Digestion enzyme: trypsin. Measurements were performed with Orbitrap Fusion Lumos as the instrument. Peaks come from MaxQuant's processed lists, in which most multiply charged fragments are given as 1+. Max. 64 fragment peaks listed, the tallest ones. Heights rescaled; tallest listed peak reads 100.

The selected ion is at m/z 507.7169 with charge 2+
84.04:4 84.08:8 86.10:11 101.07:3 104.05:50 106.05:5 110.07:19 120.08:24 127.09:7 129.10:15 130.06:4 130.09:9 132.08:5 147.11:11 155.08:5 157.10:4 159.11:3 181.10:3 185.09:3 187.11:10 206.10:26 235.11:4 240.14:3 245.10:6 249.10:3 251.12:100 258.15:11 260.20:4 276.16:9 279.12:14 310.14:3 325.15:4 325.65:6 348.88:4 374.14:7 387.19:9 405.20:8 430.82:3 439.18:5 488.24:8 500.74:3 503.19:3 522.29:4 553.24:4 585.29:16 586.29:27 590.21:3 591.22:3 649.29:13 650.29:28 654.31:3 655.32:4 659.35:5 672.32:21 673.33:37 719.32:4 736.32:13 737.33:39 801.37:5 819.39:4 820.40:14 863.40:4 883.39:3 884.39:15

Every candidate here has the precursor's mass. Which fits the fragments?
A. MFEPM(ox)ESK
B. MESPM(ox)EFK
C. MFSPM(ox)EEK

Candidate C.

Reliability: near certain
Peaks accounted for: 251.12 is a2, 104.05 is immonium M, 120.08 is immonium F, 672.32 is y6-CH4SO, 585.29 is y5-CH4SO, 129.10 is y1-H2O, 279.12 is b2, 649.29 is y5, 736.32 is y6, 147.11 is y1, 258.15 is y2-H2O, 130.09 is y1-NH3, 276.16 is y2, 387.19 is y3-H2O, 405.20 is y3, 84.08 is immonium K-NH3, 488.24 is y4-CH4SO, 374.14 is int. PM(ox)E, 325.15 is y5++, 819.39 is y7-CH4SO, 84.04 is immonium E-H2O, 503.19 is int. PM(ox)EE, 883.39 is y7